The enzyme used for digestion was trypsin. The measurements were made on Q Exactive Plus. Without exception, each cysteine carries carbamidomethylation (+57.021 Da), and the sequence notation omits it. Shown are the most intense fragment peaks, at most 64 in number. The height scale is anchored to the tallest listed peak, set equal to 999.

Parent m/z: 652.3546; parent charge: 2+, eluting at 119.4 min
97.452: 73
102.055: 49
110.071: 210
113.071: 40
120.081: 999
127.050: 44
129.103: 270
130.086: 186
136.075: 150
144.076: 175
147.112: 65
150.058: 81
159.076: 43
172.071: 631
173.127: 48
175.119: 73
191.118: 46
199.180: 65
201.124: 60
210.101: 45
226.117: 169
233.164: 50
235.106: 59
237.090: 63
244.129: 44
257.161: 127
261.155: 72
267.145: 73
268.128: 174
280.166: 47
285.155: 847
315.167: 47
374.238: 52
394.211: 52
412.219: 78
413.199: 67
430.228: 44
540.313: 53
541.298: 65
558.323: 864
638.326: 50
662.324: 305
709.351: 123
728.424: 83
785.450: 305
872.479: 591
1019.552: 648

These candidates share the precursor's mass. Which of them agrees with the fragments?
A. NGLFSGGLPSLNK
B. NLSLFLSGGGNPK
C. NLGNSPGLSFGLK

Answer: A
b and y ions matched to peaks: 10 for A, 2 for B and 3 for C.

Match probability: 99%
Assignments: 147.112 y1 | 261.155 y2 | 374.238 y3 | 558.323 y5 | 728.424 y7 | 785.450 y8 | 872.479 y9 | 1019.552 y10 | 172.071 b2 | 285.155 b3 | 129.103 y1-H2O | 130.086 y1-NH3 | 244.129 y2-NH3 | 540.313 y5-H2O | 541.298 y5-NH3 | 267.145 b3-H2O | 268.128 b3-NH3 | 144.076 a2 | 257.161 a3 | 173.127 int. SL-CO | 201.124 int. SL | 235.106 int. FS | 315.167 int. SLN | 412.219 int. PSLN | 120.081 immonium F